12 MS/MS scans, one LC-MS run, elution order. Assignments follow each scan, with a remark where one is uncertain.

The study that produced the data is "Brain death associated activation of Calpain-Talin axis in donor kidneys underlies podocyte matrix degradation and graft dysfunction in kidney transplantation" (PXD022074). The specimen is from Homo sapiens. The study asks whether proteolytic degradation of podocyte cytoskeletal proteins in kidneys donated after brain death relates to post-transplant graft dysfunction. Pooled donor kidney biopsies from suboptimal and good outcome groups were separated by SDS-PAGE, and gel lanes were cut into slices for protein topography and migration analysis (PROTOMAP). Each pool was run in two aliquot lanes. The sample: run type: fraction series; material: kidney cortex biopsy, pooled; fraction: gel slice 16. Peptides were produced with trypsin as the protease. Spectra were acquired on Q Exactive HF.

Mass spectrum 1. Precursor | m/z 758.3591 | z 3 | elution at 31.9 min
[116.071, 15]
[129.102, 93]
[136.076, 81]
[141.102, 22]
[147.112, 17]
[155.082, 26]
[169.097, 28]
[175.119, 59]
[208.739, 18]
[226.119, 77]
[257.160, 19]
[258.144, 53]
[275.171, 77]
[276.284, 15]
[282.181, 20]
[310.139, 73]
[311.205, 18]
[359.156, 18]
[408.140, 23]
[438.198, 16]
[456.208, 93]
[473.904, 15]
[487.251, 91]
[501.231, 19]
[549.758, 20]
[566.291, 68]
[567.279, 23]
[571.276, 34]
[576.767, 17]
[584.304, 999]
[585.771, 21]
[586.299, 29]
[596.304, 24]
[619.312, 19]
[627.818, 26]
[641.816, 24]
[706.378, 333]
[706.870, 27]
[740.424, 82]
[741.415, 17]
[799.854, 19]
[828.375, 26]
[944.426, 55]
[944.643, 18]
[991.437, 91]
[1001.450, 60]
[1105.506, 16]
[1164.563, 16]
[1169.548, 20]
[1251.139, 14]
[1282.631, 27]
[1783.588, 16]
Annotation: {"y1": 147.11, "y2": 275.17, "y5": 584.30, "y7": 828.38, "y8": 991.44, "b3": 359.16, "b4": 487.25, "b9": 944.43, "b10": 1001.45, "b10++": 501.23, "b11++": 549.76, "b12": 1169.55, "b13": 1282.63, "b13++": 641.82, "y1-H2O": 129.10, "y2-H2O": 257.16, "y2-NH3": 258.14, "y5-H2O": 566.29, "y5-NH3": 567.28, "b2-H2O": 226.12, "b12-NH3++": 576.77, "int. PA-CO": 141.10, "int. GP": 155.08, "int. PA": 169.10, "int. PAL": 282.18, "int. DPP": 310.14, "int. YED": 408.14, "int. PPDQ": 438.20, "imm. Y": 136.08}
Proposed peptide: KN(+0.98)DKEAAGEGPALYEDPPDQK
Confidence: probable
Calculated mass: 2272.0495 Da
Bonds covered: 11 of 20
Observed mass: 2272.055 Da

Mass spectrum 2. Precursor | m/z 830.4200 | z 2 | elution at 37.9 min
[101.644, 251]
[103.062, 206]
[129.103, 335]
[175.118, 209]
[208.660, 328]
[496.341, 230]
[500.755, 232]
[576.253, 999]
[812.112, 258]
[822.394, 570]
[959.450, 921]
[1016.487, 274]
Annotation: {"y1": 175.12, "y5": 576.25, "y7": 822.39, "y8": 959.45}
Proposed peptide: EKELSIHFVPGSC(+57.02)R as its M+1 isotope
Confidence: probable
Calculated mass: 1657.8246 Da
Bonds covered: 4 of 13
Observed mass: 1658.825 Da (M+1 peak)

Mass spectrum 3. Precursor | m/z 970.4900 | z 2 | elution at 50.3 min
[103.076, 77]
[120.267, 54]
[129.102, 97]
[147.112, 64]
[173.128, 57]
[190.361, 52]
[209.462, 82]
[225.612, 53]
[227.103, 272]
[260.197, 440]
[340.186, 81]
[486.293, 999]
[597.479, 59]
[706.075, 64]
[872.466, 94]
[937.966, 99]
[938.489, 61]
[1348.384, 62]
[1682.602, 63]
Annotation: {"y1": 147.11, "y2": 260.20, "y4": 486.29, "y8": 872.47, "y1-H2O": 129.10, "int. PE": 227.10, "int. IPE": 340.19}
Proposed peptide: VSSFEEKM(+15.99)ISDAIPELK as its M+1 isotope
Confidence: probable
Calculated mass: 1937.9656 Da
Bonds covered: 4 of 16
Observed mass: 1938.965 Da (M+1 peak)

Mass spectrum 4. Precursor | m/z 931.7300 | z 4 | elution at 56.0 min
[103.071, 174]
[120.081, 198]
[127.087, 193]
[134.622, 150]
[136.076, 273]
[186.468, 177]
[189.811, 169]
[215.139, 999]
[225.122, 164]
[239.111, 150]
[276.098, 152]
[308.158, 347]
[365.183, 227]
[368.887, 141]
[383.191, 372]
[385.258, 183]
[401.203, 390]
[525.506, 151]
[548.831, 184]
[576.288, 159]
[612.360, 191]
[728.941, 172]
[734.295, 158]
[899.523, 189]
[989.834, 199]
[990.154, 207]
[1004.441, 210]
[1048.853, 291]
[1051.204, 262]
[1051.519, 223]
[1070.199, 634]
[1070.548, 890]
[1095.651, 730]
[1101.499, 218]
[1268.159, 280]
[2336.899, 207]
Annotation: {"y3": 385.26, "y8": 899.52, "y10": 1095.65, "y12++": 612.36, "b4": 401.20, "b2-H2O": 225.12, "b4-H2O": 383.19, "a2": 215.14, "imm. Y": 136.08}
Proposed peptide: EITGIGPSTTTETETIAKYEIM(+15.99)DGAPVKGESIPIR as its M+3 isotope
Confidence: uncertain
Observed mass: 3722.891 Da (M+3 peak)

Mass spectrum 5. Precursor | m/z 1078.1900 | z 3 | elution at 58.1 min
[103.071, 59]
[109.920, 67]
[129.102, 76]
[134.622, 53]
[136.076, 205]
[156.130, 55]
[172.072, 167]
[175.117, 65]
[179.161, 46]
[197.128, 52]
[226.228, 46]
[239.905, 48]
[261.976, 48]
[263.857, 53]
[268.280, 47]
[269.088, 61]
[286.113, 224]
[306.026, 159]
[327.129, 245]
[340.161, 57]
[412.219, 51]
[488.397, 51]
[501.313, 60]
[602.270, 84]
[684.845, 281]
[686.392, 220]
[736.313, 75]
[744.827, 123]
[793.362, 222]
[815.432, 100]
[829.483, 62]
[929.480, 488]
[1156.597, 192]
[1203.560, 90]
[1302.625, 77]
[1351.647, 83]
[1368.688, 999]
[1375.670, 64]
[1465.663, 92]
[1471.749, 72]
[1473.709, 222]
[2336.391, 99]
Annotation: {"y1": 175.12, "y4": 501.31, "y6": 686.39, "y7": 815.43, "y8": 929.48, "y10": 1156.60, "y12": 1368.69, "y12++": 684.85, "y23++": 1375.67, "y25++": 1473.71, "b2": 172.07, "b3": 286.11, "b13++": 744.83, "y12-NH3": 1351.65, "b3-NH3": 269.09, "b13-NH3++": 736.31, "int. PV": 197.13, "int. PDN": 327.13, "imm. Y": 136.08}
Proposed peptide: NGNPVAENFRMEEVYLPDNINEGQVQVR as its M+1 isotope
Confidence: probable
Calculated mass: 3230.5415 Da
Bonds covered: 11 of 27
Observed mass: 3231.548 Da (M+1 peak)

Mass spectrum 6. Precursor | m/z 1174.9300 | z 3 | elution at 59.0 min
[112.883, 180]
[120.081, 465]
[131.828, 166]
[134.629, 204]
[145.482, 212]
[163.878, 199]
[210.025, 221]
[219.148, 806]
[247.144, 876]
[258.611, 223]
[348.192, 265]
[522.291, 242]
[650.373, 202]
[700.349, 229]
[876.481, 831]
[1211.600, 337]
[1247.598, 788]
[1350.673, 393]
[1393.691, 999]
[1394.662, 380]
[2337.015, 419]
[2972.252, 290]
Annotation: {"y4": 522.29, "y7": 876.48, "y25++": 1393.69, "b2": 247.14, "b3": 348.19, "a2": 219.15, "imm. F": 120.08}
Proposed peptide: VFTSSTISGGYAEYALAADHTVYKLPEKLDFK as its M+1 isotope
Confidence: uncertain
Observed mass: 3521.768 Da (M+1 peak)

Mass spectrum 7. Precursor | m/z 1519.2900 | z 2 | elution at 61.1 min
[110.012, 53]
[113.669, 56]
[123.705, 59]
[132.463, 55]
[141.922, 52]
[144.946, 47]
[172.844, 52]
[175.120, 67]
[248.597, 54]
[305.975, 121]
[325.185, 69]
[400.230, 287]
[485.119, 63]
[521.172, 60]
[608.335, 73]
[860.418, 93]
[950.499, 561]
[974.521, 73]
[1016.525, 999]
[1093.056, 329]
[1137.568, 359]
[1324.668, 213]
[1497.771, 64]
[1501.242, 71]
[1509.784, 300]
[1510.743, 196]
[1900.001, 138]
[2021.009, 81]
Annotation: {"y1": 175.12, "y4": 400.23, "y10": 1016.53, "y15": 1497.77, "y19": 1900.00, "y19++": 950.50, "y22++": 1093.06, "b11": 1137.57, "y13-NH3": 1324.67, "b6-H2O": 608.34, "p-H2O++": 1509.78, "int. PVQ": 325.19}
Proposed peptide: LPVQTSPEGLDAAFIGVPLDTGTSNRPGAR as its M+1 isotope
Confidence: uncertain
Observed mass: 3036.565 Da (M+1 peak)

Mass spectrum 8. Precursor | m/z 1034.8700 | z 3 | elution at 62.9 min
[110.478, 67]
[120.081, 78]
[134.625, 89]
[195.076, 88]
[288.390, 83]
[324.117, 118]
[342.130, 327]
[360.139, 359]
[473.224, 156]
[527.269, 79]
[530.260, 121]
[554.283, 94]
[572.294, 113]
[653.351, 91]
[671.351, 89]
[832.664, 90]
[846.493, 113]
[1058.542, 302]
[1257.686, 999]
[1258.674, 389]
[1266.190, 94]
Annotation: {"y7": 846.49, "y11": 1257.69, "y19++": 1058.54, "b3": 360.14, "b4": 473.22, "b5": 572.29, "b6": 671.35, "b3-H2O": 342.13, "b5-H2O": 554.28, "b6-H2O": 653.35, "int. PGIFD": 530.26, "imm. F": 120.08}
Proposed peptide: ETELVVVDTPGIFDTEVPNAETSKEIIR as its M+1 isotope
Confidence: probable
Calculated mass: 3100.5816 Da
Bonds covered: 7 of 27
Observed mass: 3101.588 Da (M+1 peak)

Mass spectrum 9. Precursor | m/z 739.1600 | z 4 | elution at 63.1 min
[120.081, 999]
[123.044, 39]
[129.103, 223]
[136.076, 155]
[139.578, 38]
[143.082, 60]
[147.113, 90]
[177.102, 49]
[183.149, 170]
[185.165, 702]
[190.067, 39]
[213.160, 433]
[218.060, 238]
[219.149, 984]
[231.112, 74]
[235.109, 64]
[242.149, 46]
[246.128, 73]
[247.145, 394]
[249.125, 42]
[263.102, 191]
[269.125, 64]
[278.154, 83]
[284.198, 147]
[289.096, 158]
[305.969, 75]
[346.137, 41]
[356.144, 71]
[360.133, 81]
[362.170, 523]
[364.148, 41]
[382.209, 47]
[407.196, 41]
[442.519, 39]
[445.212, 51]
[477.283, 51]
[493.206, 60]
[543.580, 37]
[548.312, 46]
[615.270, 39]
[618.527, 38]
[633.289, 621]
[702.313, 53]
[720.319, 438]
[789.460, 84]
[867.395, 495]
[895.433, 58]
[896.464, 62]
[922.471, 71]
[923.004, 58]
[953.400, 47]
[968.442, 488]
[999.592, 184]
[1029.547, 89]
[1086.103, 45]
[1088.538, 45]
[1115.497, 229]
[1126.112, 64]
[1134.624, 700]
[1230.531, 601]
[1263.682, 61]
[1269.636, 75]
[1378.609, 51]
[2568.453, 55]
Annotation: {"y1": 147.11, "y4": 477.28, "y5": 548.31, "y7": 789.46, "y9": 999.59, "y19++": 1029.55, "y20++": 1086.10, "y21++": 1134.62, "b2": 213.16, "b3": 284.20, "y1-H2O": 129.10, "y21-NH3++": 1126.11, "a2": 185.17, "int. VAA": 242.15, "int. AGC(+57.02)": 289.10, "int. AAGC(+57.02)": 360.13, "int. TYP": 362.17, "imm. Y": 136.08}
Proposed peptide: IVAAGC(+57.02)IPLTLGGDHTITYPILQAMAKK as its M+1 isotope
Confidence: probable
Calculated mass: 2951.5977 Da
Bonds covered: 10 of 27
Observed mass: 2952.611 Da (M+1 peak)

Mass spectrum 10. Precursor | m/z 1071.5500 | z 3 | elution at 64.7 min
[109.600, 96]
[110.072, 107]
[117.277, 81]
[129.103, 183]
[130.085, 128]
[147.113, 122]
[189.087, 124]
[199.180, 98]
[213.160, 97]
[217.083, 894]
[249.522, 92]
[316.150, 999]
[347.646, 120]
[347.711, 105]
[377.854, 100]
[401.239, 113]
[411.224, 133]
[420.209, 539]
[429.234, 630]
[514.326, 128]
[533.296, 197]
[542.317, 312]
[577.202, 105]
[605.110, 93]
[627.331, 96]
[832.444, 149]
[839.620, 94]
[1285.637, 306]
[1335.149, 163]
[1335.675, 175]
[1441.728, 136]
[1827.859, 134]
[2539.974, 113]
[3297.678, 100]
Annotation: {"y1": 147.11, "y4": 420.21, "y5": 533.30, "y7": 832.44, "y13": 1441.73, "y17": 1827.86, "y24++": 1285.64, "y25++": 1335.15, "b2": 217.08, "b3": 316.15, "b4": 429.23, "b5": 542.32, "y1-H2O": 129.10, "y1-NH3": 130.09, "b4-H2O": 411.22, "b12-NH3++": 627.33, "a2": 189.09, "a4": 401.24, "a5": 514.33, "int. VL": 213.16, "imm. H": 110.07}
Proposed peptide: SEVLLVSEDGKILAEADGLSTNHWLIGTDK as its M+2 isotope
Confidence: probable
Calculated mass: 3209.6456 Da
Bonds covered: 11 of 29
Observed mass: 3211.628 Da (M+2 peak)

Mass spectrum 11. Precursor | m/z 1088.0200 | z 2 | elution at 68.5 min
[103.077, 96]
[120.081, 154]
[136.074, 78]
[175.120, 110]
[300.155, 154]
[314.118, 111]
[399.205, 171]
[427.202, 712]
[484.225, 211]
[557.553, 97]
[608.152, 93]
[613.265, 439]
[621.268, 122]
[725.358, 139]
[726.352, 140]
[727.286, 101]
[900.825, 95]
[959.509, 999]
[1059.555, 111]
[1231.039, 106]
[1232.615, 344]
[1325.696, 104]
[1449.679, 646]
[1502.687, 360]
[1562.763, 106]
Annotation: {"y8": 959.51, "y10": 1232.62, "y12": 1449.68, "y13": 1562.76, "b3": 314.12, "b4": 427.20, "b5": 484.23, "b6": 613.27, "b7": 726.35, "a4": 399.21, "int. IGE": 300.16}
Proposed peptide: C(+39.99)GIIGEIGC(+57.02)SWPLTESERK
Confidence: uncertain
Observed mass: 2174.025 Da

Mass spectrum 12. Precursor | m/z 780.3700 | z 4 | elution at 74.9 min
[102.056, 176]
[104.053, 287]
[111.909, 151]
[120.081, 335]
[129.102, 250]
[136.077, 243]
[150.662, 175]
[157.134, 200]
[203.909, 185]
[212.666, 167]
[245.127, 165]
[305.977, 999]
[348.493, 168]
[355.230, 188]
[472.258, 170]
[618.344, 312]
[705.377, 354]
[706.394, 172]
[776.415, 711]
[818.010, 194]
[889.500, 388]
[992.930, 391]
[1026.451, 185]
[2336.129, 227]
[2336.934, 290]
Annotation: {"y6": 618.34, "y7": 705.38, "y8": 776.42, "y9": 889.50, "b17++": 992.93, "y1-H2O": 129.10, "imm. E": 102.06, "imm. M": 104.05, "imm. F": 120.08}
Proposed peptide: SGEGISEMWDKMKDFQDLMLASGELTAK as its M+1 isotope
Confidence: uncertain
Observed mass: 3117.451 Da (M+1 peak)